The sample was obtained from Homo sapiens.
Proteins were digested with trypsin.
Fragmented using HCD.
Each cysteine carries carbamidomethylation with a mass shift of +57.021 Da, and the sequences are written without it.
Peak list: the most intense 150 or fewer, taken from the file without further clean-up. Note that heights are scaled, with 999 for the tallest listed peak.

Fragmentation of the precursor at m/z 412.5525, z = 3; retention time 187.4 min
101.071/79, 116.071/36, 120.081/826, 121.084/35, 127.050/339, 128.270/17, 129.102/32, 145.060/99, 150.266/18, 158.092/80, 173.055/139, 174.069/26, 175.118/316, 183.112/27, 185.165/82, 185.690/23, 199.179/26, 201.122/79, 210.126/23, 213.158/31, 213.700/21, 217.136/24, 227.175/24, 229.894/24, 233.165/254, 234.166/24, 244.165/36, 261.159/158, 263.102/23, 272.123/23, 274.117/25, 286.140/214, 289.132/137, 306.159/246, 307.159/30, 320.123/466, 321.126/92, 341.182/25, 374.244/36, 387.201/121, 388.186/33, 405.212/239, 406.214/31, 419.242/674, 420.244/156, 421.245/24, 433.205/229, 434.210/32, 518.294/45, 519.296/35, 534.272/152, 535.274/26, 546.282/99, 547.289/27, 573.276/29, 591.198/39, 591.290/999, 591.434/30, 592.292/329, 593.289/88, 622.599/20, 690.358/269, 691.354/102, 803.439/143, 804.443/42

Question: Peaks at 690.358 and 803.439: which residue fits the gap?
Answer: The separation is 113.081, consistent with leucine or isoleucine (L/I) at residue mass 113.084.

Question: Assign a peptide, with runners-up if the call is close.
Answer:
* GDFILVGDLMR	secure

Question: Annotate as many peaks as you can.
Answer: 120.081: imm F, 121.084: imm F M+1, 145.060: a2, 158.092: y1-NH3, 173.055: b2, 175.118: y1, 185.165: internal LV-CO, 199.179: internal IL-CO, 210.126: y3²⁺, 213.158: internal LV, 227.175: internal IL, 233.165: internal FI-CO, 234.166: internal FI-CO M+1, 261.159: internal FI, 263.102: internal DF, 272.123: internal VGD, 286.140: internal GDL, 289.132: y2-NH3, 306.159: y2, 307.159: y2 M+1, 320.123: b3, 321.126: b3 M+1, 374.244: internal FIL, 405.212: a4, 406.214: a4 M+1, 419.242: y3, 420.244: y3 M+1, 421.245: y3 M+2, 433.205: b4, 434.210: b4 M+1, 534.272: y4, 535.274: y4 M+1, 573.276: y5-H2O, 591.290: y5, 592.292: y5 M+1, 690.358: y6, 803.439: y7, 804.443: y7 M+1

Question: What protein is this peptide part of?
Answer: DNA damage-binding protein 1 (DDB1, Q16531), residues 918 to 928.

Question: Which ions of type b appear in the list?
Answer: b2, b3 and b4.